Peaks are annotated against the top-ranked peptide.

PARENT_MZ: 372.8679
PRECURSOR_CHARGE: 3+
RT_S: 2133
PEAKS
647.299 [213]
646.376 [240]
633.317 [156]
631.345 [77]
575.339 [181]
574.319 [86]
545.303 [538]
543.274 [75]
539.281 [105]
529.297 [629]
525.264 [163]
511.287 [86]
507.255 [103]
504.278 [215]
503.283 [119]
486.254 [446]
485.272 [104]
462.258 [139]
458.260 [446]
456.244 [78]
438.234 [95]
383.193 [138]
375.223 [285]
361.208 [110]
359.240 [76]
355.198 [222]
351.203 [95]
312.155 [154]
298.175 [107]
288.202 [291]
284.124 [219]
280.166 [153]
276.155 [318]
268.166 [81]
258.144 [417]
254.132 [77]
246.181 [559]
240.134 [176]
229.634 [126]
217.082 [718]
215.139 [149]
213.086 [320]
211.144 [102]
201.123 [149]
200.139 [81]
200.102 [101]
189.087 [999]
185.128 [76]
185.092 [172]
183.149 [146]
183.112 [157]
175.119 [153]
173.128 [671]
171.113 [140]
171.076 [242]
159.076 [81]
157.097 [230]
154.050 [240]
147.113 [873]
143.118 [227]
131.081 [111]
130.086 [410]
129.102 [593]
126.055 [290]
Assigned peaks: 129.102 (y1-H2O) | 130.086 (y1-NH3) | 147.113 (y1) | 157.097 (a2) | 185.092 (b2) | 258.144 (y2-H2O) | 268.166 (PLG internal) | 276.155 (y2) | 280.166 (b3-H2O) | 298.175 (b3) | 355.198 (b4) | 375.223 (y3) | 438.234 (b5-H2O) | 456.244 (b5) | 485.272 (y4-H2O) | 486.254 (y4-NH3) | 503.283 (y4) | 525.264 (b6-H2O) | 543.274 (b6) | 574.319 (y5)
First choice: SPLGTSAQVEK
Chance of being right: 0.99
Calculated monoisotopic mass: 1115.5823 Da
Precursor mass error: -0.3 ppm
Bonds covered: 9 of 10
Source protein: Uncharacterized protein (AXG93_3102s1480, A0A176W9S1)
Residues: 19-29
Order taken from the database: S1-P2

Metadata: Sample organism: Marchantia polymorpha. Digestion: trypsin. Instrument and fragmentation method: Orbitrap Exploris 480, HCD.